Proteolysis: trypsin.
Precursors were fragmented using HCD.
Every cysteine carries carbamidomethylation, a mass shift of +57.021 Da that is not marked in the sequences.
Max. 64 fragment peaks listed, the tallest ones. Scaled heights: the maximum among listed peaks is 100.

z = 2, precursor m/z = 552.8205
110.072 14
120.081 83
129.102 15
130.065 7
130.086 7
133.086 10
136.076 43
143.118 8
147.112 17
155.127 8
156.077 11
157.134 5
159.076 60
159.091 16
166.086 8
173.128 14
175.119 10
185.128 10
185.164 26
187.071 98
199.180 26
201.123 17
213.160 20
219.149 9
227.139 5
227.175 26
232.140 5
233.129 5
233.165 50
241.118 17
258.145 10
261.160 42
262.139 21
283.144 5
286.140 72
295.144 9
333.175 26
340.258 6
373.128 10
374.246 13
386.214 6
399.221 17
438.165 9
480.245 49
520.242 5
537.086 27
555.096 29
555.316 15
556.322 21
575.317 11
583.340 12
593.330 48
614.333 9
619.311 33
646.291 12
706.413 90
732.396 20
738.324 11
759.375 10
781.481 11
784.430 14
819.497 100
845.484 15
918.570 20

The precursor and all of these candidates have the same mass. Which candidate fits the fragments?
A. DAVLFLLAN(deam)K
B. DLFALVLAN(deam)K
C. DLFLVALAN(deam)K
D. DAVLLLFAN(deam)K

D, DAVLLLFAN(deam)K.

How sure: 99%
Assigned peaks: imm F at 120.08, y1-H2O at 129.10, y1-NH3 at 130.09, y1 at 147.11, a2 at 159.08, VL-CO internal at 185.16, b2 at 187.07, LL-CO internal at 199.18, VL internal at 213.16, LL internal at 227.18, LF-CO internal at 233.17, a3 at 258.15, LF internal at 261.16, y2 at 262.14, b3 at 286.14, y3 at 333.18, LLL internal at 340.26, LLF internal at 374.25, b4 at 399.22, y4 at 480.25, y5 at 593.33, y6 at 706.41, y7 at 819.50, y8 at 918.57